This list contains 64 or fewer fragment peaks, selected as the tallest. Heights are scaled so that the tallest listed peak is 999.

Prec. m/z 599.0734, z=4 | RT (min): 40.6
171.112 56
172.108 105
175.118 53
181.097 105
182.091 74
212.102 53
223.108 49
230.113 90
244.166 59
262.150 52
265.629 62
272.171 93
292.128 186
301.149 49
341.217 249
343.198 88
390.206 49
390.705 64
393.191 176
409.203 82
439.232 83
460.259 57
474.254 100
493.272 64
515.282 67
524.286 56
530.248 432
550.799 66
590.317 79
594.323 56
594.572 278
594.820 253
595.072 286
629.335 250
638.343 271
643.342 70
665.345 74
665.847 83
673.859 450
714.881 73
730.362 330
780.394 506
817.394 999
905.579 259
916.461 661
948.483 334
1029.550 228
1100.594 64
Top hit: QAIVDRNPAVASAALVSSLHMSR, confident
Mods: none; Calculated monoisotopic mass: 2392.2645 Da; Precursor error: -0.0 ppm; Matched intensity: 82%; Measured neutral mass: 2392.264 Da
Peak identities: 175.118 [y(1)], 262.150 [y(2)], 393.191 [y(3)], 530.248 [y(4)], 265.629 [y(4)^2], 643.342 [y(5)], 730.362 [y(6)], 817.394 [y(7)], 409.203 [y(7)^2], 916.461 [y(8)], 1029.550 [y(9)], 515.282 [y(9)^2], 1100.594 [y(10)], 550.799 [y(10)^2], 665.345 [y(13)^2], 714.881 [y(14)^2], 182.091 [b(2)-H2O], 780.394 [b(7)-NH3], 390.206 [b(7)-H2O^2], 390.705 [b(7)-NH3^2], 439.232 [b(8)-NH3^2], 948.483 [b(9)-NH3], 474.254 [b(9)-H2O^2], 524.286 [b(10)-NH3^2], 638.343 [b(13)-H2O^2], 673.859 [b(14)-H2O^2], 172.108 [a(2)], 594.572 [precursor-H2O^4], 594.820 [precursor-NH3^4], 171.112 [int. AV], 212.102 [int. NP], 230.113 [int. ASA], 301.149 [int. ASAA], 343.198 [int. SAAL], 595.072 [precursor-NH3^4+i], 665.847 [y(13)^2+i]

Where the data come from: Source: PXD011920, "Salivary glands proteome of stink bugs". Conditions of this sample: material: salivary glands (mature females); extract: soluble protein, trypsin digest. The peptides come from proteins digested with trypsin. Instrument used: Q Exactive Plus.